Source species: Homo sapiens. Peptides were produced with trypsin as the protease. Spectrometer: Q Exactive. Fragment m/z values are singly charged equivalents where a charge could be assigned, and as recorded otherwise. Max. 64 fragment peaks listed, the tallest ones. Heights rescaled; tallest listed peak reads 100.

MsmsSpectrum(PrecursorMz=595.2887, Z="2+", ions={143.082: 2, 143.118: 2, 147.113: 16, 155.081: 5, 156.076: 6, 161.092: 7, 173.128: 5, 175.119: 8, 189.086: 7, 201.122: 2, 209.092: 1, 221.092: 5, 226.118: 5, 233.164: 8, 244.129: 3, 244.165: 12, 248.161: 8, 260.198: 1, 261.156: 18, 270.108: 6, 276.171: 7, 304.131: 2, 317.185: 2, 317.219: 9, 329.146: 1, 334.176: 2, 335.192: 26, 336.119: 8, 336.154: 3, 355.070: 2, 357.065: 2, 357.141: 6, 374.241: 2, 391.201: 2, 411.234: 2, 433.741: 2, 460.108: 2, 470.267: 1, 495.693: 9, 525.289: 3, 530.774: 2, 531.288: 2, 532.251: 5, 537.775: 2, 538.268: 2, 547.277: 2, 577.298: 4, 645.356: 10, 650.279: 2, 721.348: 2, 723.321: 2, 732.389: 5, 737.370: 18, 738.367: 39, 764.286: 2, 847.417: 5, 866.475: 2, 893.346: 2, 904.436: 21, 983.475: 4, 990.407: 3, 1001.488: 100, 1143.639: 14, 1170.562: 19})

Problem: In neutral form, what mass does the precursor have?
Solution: Mass (neutral) 1188.563 Da, computed as (m/z − 1.00728) × 2.

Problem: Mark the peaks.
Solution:
- 147.11: y1
- 261.16: y2
- 645.36: y6
- 732.39: y7
- 847.42: y8
- 904.44: y9
- 1001.49: y10
- 189.09: b2
- 244.13: y2-NH3
- 983.48: y10-H2O
- 161.09: a2
- 155.08: int PG
- 173.13: int TV-CO
- 201.12: int TV
- 270.11: int PGD
- 357.14: int PGDS

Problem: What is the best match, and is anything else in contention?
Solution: STPGDSPSTVNK
Match confidence: high

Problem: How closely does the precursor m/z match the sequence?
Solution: The m/z calculates to 595.2884, so the error is +0.5 ppm.

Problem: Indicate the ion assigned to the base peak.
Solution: What appears at m/z 1001.488 is y10, namely the last 10 residues (PGDSPSTVNK), charge 1+.

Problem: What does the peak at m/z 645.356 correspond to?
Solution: The ion y6 accounts for m/z 645.356: the last 6 residues (PSTVNK), charge 1+.